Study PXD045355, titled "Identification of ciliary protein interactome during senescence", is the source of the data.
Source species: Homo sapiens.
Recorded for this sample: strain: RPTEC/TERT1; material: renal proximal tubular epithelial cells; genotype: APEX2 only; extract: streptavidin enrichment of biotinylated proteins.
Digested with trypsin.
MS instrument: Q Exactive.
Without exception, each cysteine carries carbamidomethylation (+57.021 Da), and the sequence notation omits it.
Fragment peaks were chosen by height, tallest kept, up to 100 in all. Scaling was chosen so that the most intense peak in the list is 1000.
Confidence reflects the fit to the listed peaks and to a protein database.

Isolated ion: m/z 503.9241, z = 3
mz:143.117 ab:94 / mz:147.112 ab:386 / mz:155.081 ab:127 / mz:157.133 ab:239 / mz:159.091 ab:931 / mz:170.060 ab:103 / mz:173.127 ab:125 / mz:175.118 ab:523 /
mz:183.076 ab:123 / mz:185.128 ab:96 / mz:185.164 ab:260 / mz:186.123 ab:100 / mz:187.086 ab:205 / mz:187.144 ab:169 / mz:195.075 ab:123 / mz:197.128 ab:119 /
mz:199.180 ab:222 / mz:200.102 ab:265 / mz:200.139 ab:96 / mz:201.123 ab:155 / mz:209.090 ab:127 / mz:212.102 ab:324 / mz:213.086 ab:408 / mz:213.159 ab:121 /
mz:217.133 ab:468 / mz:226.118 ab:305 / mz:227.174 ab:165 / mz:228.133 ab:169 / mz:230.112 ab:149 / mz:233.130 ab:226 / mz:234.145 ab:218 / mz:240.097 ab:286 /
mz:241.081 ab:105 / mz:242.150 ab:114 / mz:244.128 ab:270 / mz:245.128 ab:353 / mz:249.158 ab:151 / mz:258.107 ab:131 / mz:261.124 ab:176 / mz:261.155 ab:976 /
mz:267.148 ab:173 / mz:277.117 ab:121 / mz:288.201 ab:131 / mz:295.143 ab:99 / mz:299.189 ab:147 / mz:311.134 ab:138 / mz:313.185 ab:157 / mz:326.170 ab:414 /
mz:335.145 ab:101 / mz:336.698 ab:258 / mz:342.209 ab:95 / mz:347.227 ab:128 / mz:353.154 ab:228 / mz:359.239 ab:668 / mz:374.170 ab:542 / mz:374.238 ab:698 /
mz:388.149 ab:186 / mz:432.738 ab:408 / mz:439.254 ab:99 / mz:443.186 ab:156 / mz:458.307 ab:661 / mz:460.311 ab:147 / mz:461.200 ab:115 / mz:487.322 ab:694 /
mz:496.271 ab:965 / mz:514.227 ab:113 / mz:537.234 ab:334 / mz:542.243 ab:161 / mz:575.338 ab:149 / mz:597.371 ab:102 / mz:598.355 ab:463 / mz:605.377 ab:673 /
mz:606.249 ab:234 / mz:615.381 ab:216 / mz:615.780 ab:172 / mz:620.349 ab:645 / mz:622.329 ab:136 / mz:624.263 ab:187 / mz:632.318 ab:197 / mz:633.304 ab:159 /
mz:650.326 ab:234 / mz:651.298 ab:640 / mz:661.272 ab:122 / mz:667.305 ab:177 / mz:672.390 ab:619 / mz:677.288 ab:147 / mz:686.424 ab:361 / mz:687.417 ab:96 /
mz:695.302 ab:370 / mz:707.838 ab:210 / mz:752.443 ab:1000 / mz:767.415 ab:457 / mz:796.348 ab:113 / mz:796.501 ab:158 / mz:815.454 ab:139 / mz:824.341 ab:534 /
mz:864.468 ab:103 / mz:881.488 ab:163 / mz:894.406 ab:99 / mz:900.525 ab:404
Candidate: YPFESAEAQLLNK (firm, 99%)
Modified residues: none | Calculated mass: 1508.7511 Da | Precursor error: -0.4 ppm | Explained intensity: 28% | Species: Homo sapiens | Precursor neutral mass: 1508.750 Da | Order taken from the database: Y1-P2, F3-E4
Matched peaks:
ion	m/z
y1	147.112
a2	233.130
y2-NH3	244.128
b2	261.124
y2	261.155
int. AQL	313.185
int. PFE	374.170
y3	374.238
int. PFES	461.200
y4	487.322
b4	537.234
y5-NH3	598.355
b5-H2O	606.249
y5	615.381
b5	624.263
a6	667.305
b6-H2O	677.288
y6	686.424
b6	695.302
a7	796.348
y7	815.454
b7	824.341